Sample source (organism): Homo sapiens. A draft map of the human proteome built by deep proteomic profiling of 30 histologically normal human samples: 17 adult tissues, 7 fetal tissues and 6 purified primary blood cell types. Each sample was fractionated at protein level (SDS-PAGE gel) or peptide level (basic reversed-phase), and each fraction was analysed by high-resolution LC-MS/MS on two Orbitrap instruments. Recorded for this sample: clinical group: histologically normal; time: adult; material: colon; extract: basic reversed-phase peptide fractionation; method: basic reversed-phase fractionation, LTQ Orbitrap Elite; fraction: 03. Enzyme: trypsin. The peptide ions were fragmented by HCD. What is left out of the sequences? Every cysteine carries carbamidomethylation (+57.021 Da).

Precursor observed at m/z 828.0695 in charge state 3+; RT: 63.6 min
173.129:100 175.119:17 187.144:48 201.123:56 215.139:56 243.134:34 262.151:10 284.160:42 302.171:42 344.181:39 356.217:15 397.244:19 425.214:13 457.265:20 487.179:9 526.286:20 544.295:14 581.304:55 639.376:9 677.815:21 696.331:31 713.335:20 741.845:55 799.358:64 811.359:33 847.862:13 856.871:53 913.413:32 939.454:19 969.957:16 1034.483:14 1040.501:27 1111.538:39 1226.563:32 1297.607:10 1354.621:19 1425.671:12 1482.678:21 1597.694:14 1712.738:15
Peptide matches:
- TVTLELLDN(deam)GAGADATKDDGVYSR: very high
Formula: C104H168N28O42
Share of listed intensity explained: 98%
Species: Homo sapiens
Precursor neutral mass: 2481.187 Da
Residues whose order the peaks leave open: T1-V2, G20-V21
Annotation: a2 at 173.129; y1 at 175.119; int(TL-CO) at 187.144; b2 at 201.123; int(TL) at 215.139; int(LE) at 243.134; y2 at 262.151; b3-H2O at 284.160; b3 at 302.171; int(TLE) at 344.181; int(LEL) at 356.217; b4-H2O at 397.244; y3 at 425.214; int(TLEL) at 457.265; b5-H2O at 526.286; b5 at 544.295; y5 at 581.304; b6-H2O at 639.376; y13(2+) at 677.815; y6 at 696.331; y14(2+) at 713.335; y15(2+) at 741.845; y16(2+) at 799.358; y7 at 811.359; y17-H2O(2+) at 847.862; y17(2+) at 856.871; y18(2+) at 913.413; y8 at 939.454; y19(2+) at 969.957; y20(2+) at 1034.483; y9 at 1040.501; y10 at 1111.538; y11 at 1226.563; y12 at 1297.607; y13 at 1354.621; y14 at 1425.671; y15 at 1482.678; y17 at 1712.738